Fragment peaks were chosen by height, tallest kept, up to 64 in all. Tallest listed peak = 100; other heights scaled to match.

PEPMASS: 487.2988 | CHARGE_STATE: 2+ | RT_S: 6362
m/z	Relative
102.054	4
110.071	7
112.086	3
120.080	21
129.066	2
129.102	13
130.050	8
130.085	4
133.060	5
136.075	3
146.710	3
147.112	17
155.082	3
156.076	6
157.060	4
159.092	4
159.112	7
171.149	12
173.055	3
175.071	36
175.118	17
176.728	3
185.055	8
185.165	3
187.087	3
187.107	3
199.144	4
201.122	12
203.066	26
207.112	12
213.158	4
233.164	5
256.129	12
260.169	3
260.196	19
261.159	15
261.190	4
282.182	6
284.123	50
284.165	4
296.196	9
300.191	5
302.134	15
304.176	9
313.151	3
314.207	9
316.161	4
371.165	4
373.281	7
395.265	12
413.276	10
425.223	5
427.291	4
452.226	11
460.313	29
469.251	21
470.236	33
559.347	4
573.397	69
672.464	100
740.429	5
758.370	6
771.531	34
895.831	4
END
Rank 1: DSVVLSLLK (prob. 99%)
Chemical formula: C44H80N10O14; Calculated monoisotopic mass: 972.5855 Da; Error: -2.6 ppm; Bond coverage: 7 of 8; Source protein: Centromere/kinetochore protein zw10 homolog (ZW10, O43264); Location: 102-110; Observed mass: 972.583 Da; Residues whose order the peaks leave open: D1-S2
Peak identities:
ion	m/z
y1-H2O+	129.10
y1-NH3+	130.09
y1+	147.11
int(SV-CO)	159.11
int(VV-CO)	171.15
a2+	175.07
b2-H2O+	185.06
int(VL-CO)	185.17
int(SV)	187.11
int(VV)	199.14
int(LS)	201.12
b2+	203.07
int(VL)	213.16
y2+	260.20
int(VLS-H2O)	282.18
b3-H2O+	284.12
int(LSL-H2O)	296.20
int(VLS)	300.19
b3+	302.13
int(LSL)	314.21
y3+	373.28
int(VLSL)	413.28
int(LSLL)	427.29
y4+	460.31
y5+	573.40
y6+	672.46
y7+	771.53

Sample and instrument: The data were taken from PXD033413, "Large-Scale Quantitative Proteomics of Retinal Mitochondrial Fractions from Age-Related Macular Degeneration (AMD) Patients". The sample was taken from Homo sapiens. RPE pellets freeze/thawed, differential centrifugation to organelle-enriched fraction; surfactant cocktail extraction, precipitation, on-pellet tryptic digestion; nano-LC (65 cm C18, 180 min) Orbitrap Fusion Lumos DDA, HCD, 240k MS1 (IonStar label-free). Digestion of the proteins employed trypsin. Instrument: Orbitrap Fusion Lumos.